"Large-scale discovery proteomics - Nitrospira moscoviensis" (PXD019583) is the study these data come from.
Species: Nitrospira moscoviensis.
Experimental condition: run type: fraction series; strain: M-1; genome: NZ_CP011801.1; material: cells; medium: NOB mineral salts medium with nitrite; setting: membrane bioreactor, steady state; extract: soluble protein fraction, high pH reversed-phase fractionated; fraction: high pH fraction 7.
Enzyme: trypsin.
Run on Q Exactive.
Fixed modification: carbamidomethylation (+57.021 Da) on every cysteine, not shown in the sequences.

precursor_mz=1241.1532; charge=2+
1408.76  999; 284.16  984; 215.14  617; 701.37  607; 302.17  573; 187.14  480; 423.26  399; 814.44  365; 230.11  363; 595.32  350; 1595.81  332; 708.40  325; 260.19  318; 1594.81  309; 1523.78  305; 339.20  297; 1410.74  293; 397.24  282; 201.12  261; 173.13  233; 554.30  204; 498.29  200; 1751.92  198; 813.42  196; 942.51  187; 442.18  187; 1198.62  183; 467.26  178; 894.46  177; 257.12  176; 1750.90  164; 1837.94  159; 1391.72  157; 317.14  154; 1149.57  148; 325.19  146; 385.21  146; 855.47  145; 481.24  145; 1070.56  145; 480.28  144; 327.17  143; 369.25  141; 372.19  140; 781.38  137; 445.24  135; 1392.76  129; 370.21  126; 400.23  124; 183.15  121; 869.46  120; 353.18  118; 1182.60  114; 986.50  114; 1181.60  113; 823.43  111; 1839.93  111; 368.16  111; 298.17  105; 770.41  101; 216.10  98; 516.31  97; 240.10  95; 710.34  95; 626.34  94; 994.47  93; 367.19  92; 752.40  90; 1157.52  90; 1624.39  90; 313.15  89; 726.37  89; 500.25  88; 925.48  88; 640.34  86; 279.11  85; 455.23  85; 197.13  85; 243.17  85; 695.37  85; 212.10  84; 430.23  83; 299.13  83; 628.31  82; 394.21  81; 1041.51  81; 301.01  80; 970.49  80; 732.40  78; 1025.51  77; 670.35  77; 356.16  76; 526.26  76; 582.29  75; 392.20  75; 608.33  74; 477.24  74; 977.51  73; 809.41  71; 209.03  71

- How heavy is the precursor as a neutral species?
  It comes to 2480.292 Da, via (m/z − 1.00728) × 2.

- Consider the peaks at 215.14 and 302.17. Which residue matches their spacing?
  The residue matching the gap of 87.03 is serine (S), residue mass 87.03.

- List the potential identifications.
  TLSLTQSGVADPIQQQIFMYLK [99%]

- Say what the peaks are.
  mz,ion
173.13,internal LS-CO
187.14,a2
197.13,b2-H2O
201.12,internal LS
212.10,internal TQ-H2O
215.14,b2
216.10,internal QS
230.11,internal TQ
243.17,y2-NH3
257.12,internal QQ
260.19,y2
279.11,internal FM
284.16,b3-H2O
299.13,internal TQS-H2O
302.17,b3
317.14,internal TQS
339.20,internal PIQ
372.19,internal QSGV
392.20,internal IFM
397.24,b4-H2O
423.26,y3
430.23,internal SLTQ
467.26,internal PIQQ
498.29,b5-H2O
516.31,b5
554.30,y4
595.32,internal PIQQQ
626.34,b6-H2O
701.37,y5
708.40,internal PIQQQI
770.41,b8-H2O
814.44,y6
869.46,b9-H2O
925.48,y7-NH3
942.51,y7
1025.51,y18-NH3^2+
1070.56,y8
1181.60,y9-NH3
1182.60,y9-NH3 iso1
1198.62,y9
1391.72,y11-NH3
1408.76,y11
1523.78,y12
1594.81,y13
1595.81,y13 iso1
1750.90,y15
1751.92,y15 iso1
1837.94,y16

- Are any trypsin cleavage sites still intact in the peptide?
  None.

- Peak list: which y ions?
  y2, y3, y4, y5, y6, y7, y8, y9, y11, y12, y13, y15 and y16.

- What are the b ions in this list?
  b2, b3 and b5.

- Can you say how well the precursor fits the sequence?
  m/z (calc) = 1241.1565; error = -2.7 ppm.